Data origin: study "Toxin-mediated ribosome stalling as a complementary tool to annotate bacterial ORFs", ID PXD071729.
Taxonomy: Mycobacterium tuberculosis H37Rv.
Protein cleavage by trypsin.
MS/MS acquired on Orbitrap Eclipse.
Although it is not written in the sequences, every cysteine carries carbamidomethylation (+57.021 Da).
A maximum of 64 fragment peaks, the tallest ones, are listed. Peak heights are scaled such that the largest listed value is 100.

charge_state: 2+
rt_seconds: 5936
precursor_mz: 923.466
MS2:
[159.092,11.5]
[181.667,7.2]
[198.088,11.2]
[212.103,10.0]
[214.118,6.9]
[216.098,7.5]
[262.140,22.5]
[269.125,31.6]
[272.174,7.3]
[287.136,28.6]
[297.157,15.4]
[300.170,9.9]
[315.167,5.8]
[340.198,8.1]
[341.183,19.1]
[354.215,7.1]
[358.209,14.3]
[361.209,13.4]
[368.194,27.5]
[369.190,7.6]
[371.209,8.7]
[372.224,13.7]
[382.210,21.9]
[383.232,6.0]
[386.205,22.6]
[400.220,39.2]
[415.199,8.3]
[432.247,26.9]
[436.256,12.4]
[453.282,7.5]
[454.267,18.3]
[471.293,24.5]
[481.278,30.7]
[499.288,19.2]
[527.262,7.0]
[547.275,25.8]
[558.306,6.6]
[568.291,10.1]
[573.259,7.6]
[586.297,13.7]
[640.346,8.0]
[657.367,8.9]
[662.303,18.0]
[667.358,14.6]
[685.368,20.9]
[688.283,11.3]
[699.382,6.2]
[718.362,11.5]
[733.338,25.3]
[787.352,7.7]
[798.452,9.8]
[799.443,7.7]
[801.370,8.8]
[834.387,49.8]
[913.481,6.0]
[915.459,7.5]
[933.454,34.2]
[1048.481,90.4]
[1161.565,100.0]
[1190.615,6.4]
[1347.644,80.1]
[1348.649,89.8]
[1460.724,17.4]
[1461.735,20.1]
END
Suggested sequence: VGGTALWLDVTADDAVDK [0.99]
Theoretical neutral mass: 1844.9156 Da
Share of listed intensity explained: 73%
Source protein: 3-oxoacyl-[acyl-carrier-protein] reductase [NADH] (fabG4, I6Y778)
Protein positions: 259-276
Order not shown by the fragments: V1-G3, D17-K18
Peak assignments: 262.140 y2, 361.209 y3, 432.247 y4, 547.275 y5, 662.303 y6, 733.338 y7, 834.387 y8, 933.454 y9, 1048.481 y10, 1161.565 y11, 1347.644 y12, 1460.724 y13, 214.118 b3, 315.167 b4, 386.205 b5, 499.288 b6, 685.368 b7, 798.452 b8, 913.481 b9, 297.157 b4-H2O, 368.194 b5-H2O, 481.278 b6-H2O, 667.358 b7-H2O, 358.209 a5, 471.293 a6, 198.088 GGT-H2O internal, 216.098 GGT internal, 272.174 LW-CO internal, 287.136 GGTA internal, 300.170 LW internal, 371.209 ALW internal, 415.199 WLD internal, 159.092 immonium W, 1348.649 y12 13C, 1461.735 y13 13C